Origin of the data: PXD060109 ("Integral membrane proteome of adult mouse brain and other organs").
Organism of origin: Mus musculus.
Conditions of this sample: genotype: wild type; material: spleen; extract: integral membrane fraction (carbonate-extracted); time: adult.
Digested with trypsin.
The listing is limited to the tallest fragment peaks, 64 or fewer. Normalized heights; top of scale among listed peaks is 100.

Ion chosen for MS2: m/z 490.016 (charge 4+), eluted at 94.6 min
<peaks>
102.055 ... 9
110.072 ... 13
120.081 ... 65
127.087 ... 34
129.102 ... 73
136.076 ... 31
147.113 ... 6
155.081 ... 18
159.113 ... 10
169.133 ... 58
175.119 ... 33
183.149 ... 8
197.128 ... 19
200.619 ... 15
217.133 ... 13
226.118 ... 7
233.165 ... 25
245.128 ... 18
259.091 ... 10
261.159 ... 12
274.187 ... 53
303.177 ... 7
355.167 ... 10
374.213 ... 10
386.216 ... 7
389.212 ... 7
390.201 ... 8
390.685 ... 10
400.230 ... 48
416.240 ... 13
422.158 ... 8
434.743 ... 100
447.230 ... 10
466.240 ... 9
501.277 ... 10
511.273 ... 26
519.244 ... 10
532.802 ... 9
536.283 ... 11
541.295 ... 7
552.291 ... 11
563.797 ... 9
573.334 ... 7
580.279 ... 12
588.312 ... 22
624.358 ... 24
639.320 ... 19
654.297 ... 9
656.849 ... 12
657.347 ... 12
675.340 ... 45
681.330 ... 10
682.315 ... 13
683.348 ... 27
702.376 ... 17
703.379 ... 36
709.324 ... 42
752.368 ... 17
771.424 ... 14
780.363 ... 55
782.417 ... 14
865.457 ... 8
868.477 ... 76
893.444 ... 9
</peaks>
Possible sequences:
* RPPDNEALPVPFLHAQR, very high
Mods: none | Molecular formula: C88H137N27O24 | Calculated mass: 1956.0330 Da | Explained intensity: 52% | Cleavages seen: 13 of 16 | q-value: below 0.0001 | Protein: GPI-anchor transamidase component PIGT (Pigt, Q8BXQ2) | Precursor neutral mass: 1956.035 Da | Residues the ladder does not order: R1-P3, P9-V10
Matched peaks: {"y7^2": 434.743, "y7": 868.477, "imm. F": 120.081, "internal-PV-CO": 169.133, "b7": 780.363, "b6": 709.324, "y1": 175.119, "y4": 511.273, "y5": 624.358, "internal-PV": 197.128, "internal-PF": 245.128, "a7": 752.368, "y6": 771.424, "internal-PF-CO": 217.133, "imm. H": 110.072, "b5": 580.279, "y14^3": 536.283, "b15^3": 552.291, "b8^2": 447.230, "y3": 374.213, "a6": 681.330, "b7^2": 390.685, "b6^2": 355.167, "b4": 466.240, "b8": 893.444, "imm. E": 102.055, "y9^2": 532.802, "a8": 865.457, "y2": 303.177, "y6^2": 386.216}
Looks chimeric with: FLEEYLSSTPQR (3+, m/z 490.58): b2 261.159, b3 390.201, y3 400.230, y4 501.277, b4 519.244, y5 588.312, y6 675.340